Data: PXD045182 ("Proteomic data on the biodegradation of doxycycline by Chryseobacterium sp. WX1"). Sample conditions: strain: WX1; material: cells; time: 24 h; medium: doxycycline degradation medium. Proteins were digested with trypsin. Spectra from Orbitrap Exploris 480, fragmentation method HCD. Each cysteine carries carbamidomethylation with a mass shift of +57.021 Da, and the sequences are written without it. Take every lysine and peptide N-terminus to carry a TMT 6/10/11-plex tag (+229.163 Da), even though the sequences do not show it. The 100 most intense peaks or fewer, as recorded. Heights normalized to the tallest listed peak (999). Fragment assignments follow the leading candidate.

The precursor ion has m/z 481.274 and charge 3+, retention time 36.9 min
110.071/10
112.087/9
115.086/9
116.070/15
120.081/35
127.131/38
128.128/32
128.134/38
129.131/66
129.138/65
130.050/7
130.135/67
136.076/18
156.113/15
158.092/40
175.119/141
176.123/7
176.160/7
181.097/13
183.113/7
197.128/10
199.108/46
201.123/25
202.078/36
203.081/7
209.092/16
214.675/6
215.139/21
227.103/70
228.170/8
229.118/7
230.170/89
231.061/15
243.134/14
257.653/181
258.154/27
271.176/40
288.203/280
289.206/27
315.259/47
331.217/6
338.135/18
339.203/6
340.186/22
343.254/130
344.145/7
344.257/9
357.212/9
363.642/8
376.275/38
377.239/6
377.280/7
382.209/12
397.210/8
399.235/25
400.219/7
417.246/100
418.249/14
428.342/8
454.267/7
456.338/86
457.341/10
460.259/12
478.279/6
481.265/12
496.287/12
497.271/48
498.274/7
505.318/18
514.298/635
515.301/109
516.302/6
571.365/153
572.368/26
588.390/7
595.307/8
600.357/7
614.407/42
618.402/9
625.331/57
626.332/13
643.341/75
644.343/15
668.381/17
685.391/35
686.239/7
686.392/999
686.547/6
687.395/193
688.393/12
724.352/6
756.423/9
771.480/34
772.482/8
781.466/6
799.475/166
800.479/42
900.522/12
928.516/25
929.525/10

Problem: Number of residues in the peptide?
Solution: Its length is 10 residues.

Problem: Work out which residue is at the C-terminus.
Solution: Arginine (R).

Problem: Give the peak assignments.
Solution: 175.119 y1 | 288.203 y2 | 417.246 y3 | 514.298 y4 | 257.653 y4²⁺ | 643.341 y5 | 756.423 y6 | 343.254 b1 | 456.338 b2 | 571.365 b3 | 686.392 b4 | 799.475 b5 | 928.516 b6 | 158.092 y1-NH3 | 271.176 y2-NH3 | 399.235 y3-H2O | 400.219 y3-NH3 | 496.287 y4-H2O | 497.271 y4-NH3 | 625.331 y5-H2O | 668.381 b4-H2O | 781.466 b5-H2O | 315.259 a1 | 428.342 a2 | 771.480 a5 | 900.522 a6 | 199.108 int(EP-CO) | 201.123 int(ID-CO) | 209.092 int(EP-H2O) | 215.139 int(LE-CO) | 227.103 int(EP) | 229.118 int(ID) | 231.061 int(DD) | 243.134 int(LE) | 340.186 int(LEP) | 344.145 int(IDD) | 112.087 Imm-R-NH3 | 230.170 intact tag | 127.131 reporter ion | 128.128 reporter ion | 128.134 reporter ion | 129.131 reporter ion | 129.138 reporter ion | 130.135 reporter ion | 176.123 y1 M+1 | 258.154 y4²⁺ M+1 | 289.206 y2 M+1 | 344.257 b1 M+1 | 418.249 y3 M+1 | 457.341 b2 M+1 | 498.274 y4-NH3 M+1 | 515.301 y4 M+1 | 516.302 y4 M+2 | 572.368 b3 M+1 | 626.332 y5-H2O M+1 | 644.343 y5 M+1 | 687.395 b4 M+1 | 688.393 b4 M+2 | 772.482 a5 M+1 | 800.479 b5 M+1 | 929.525 b6 M+1

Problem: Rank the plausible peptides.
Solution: IIDDLEPELR
Estimated confidence: secure, 99%

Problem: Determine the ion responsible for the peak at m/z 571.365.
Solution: m/z 571.365 is labelled b3, which refers to the first 3 residues (IID), charge 1+.

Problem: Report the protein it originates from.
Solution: Lysophospholipid acyltransferase family protein (EG352_09360, A0A1Z3W3I6, Chryseobacterium indologenes), residues 537 to 546 (other genes whose proteins hold it: 5).

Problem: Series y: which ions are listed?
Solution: y1, y2, y3, y4, y5 and y6.

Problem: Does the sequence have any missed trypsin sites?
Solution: Zero missed sites.